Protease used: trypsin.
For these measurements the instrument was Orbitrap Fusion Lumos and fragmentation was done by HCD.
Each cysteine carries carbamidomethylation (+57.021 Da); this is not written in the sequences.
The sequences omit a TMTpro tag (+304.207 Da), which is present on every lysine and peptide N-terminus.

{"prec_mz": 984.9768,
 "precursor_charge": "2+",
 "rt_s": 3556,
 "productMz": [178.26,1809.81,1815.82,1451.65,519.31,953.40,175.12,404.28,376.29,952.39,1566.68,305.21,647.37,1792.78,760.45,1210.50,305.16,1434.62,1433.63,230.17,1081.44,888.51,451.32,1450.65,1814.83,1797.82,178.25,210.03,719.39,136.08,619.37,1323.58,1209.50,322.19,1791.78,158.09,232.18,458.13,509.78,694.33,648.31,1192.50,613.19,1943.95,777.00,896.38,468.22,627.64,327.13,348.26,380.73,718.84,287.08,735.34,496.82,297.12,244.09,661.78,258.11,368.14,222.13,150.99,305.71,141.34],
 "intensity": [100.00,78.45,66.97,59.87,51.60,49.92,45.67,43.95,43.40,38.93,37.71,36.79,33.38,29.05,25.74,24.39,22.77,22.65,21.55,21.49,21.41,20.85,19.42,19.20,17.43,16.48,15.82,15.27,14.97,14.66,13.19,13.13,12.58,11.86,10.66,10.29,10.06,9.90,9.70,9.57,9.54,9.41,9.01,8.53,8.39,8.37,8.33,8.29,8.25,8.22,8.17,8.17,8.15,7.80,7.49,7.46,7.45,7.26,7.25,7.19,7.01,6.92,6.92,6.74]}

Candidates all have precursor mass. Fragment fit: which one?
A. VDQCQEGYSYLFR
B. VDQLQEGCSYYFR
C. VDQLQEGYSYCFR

Option B. Totals of matched b and y ions: 6 for A, 13 for B and 11 for C.

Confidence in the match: 99%
Annotation:
| m/z | ion |
|---|---|
| 175.12 | y_1 |
| 322.19 | y_2 |
| 648.31 | y_4 |
| 735.34 | y_5 |
| 952.39 | y_7 |
| 1081.44 | y_8 |
| 1209.50 | y_9 |
| 1450.65 | y_11 |
| 404.28 | b_1 |
| 519.31 | b_2 |
| 647.37 | b_3 |
| 760.45 | b_4 |
| 888.51 | b_5 |
| 158.09 | y_1-NH3 |
| 305.16 | y_2-NH3 |
| 468.22 | y_3-NH3 |
| 1433.63 | y_11-NH3 |
| 376.29 | a_1 |
| 619.37 | a_3 |
| 136.08 | imm(Y) |
| 305.21 | cleaved tag |
| 1434.62 | y_11-NH3 isotope |